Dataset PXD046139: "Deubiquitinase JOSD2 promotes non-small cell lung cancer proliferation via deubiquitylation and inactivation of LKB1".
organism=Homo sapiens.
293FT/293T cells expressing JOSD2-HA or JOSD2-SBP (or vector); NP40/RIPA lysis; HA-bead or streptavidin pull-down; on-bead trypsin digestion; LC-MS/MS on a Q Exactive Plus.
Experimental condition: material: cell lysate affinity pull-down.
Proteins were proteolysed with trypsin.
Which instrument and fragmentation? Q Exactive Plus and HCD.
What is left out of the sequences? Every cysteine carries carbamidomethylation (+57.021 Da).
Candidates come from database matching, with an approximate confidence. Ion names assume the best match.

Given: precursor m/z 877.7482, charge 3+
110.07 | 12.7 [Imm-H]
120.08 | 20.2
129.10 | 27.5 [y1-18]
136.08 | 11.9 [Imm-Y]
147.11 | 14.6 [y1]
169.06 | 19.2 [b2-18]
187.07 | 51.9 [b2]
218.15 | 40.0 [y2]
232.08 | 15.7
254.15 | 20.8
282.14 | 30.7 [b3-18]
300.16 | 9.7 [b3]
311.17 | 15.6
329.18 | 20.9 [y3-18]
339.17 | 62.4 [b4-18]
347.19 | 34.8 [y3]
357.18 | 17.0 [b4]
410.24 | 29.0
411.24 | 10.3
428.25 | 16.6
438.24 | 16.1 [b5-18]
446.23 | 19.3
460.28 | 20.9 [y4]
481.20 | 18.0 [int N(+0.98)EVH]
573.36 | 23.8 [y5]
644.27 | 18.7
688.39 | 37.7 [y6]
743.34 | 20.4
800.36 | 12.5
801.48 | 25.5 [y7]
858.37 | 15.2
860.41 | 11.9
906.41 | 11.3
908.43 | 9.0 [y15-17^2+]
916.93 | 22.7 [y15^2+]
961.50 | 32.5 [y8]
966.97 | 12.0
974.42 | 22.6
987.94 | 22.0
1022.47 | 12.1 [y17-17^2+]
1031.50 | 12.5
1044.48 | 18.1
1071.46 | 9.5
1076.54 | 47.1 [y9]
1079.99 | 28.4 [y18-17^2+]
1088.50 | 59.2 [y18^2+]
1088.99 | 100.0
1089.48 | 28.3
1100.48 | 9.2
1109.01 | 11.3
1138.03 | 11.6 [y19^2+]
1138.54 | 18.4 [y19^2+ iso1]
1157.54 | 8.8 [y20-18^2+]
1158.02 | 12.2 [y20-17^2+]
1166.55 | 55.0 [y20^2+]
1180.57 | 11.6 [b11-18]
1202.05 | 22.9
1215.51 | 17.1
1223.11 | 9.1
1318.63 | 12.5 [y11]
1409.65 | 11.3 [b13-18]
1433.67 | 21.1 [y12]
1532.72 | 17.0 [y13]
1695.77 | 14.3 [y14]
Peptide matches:
1. EGLGVN(+0.98)EVHYVDNQDCIDLIEAK | highly likely, 90%
Mods: deamidation on N6
Molecular formula: C112H175N29O42S
Monoisotopic mass: 2630.2170 Da
Precursor error: +2.2 ppm
Intensity explained: 63%
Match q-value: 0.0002
Organism: Homo sapiens
Observed mass: 2630.223 Da